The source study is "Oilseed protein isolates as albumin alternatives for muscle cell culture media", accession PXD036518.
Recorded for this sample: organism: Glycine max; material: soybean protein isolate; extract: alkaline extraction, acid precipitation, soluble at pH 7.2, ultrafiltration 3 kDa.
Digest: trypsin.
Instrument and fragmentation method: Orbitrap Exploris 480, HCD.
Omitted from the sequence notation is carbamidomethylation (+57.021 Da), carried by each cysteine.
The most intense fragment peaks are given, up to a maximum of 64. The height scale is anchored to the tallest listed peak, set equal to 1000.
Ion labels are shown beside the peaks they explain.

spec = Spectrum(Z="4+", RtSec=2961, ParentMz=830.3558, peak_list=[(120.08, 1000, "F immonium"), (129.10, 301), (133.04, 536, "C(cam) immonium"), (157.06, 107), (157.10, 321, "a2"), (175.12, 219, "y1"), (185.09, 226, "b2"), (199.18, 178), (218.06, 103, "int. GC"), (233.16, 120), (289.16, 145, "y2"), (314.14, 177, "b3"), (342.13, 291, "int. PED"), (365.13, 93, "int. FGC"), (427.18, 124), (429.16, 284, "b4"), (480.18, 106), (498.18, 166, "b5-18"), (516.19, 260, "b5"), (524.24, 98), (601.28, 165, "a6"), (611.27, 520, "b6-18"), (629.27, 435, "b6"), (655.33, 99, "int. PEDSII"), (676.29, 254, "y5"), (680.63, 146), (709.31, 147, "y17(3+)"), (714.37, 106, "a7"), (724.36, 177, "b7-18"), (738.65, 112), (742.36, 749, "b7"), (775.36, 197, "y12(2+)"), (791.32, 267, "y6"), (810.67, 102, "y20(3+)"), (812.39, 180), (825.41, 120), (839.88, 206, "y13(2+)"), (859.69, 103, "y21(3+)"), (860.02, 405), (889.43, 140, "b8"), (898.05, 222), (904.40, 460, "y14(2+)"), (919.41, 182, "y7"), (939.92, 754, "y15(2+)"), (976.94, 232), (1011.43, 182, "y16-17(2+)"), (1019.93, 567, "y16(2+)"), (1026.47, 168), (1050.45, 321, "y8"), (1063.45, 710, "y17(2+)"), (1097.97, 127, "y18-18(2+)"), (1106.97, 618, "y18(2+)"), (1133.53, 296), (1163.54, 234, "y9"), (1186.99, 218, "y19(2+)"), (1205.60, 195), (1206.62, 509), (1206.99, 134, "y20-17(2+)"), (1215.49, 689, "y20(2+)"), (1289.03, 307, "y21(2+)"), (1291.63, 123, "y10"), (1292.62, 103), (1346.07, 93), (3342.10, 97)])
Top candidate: SPEDSIIFGCSSCAEEEEKIMKDEEENR
Reliability: 0.98
Modified residues: only the fixed ones
Calculated mass: 3317.4010 Da
Precursor error: -2.1 ppm
Bonds covered: 23 of 27
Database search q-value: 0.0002
Protein match: Cupin type-1 domain-containing protein (LOC100780895, K7K4G2)
Position in protein: 399-426
Order not fixed by the main ion series: S1-P2